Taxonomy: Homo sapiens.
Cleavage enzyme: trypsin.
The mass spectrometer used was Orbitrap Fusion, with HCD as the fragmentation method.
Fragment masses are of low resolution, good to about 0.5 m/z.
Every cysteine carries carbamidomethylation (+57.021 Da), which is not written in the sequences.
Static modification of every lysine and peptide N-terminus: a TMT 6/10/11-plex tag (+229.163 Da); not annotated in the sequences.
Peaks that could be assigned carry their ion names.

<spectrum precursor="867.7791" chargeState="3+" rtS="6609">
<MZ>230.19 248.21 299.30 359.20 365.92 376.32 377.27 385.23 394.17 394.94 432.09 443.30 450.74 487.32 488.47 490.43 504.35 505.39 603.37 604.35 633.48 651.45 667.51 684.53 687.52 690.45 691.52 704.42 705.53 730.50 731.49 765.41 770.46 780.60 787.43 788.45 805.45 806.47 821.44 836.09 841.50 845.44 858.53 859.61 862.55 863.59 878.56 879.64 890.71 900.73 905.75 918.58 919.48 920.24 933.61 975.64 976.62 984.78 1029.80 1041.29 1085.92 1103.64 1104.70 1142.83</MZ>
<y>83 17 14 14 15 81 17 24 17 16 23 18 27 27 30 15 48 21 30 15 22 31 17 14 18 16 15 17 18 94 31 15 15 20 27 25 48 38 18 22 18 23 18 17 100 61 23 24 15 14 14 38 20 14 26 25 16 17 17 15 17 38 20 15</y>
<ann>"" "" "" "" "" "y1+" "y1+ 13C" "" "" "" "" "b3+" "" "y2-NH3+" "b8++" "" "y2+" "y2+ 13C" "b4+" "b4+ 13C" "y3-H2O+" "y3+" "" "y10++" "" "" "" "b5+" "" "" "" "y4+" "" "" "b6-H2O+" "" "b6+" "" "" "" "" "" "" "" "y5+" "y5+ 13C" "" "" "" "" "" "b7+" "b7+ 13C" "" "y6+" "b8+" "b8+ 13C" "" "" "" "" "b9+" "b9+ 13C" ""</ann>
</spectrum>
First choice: AAACTTLGQMATDFAPNFQK [99%]
Modifications: only the fixed ones | Calculated monoisotopic mass: 2600.3133 Da | Mass error: +0.8 ppm | Matched intensity: 48% | Backbone bonds with an ion: 14 of 19 | Protein: Ran-binding protein 6 (RANBP6, O60518) | Species: Homo sapiens | Precursor neutral mass: 2600.315 Da | Order not fixed by the main ion series: A1-A3, A11-F14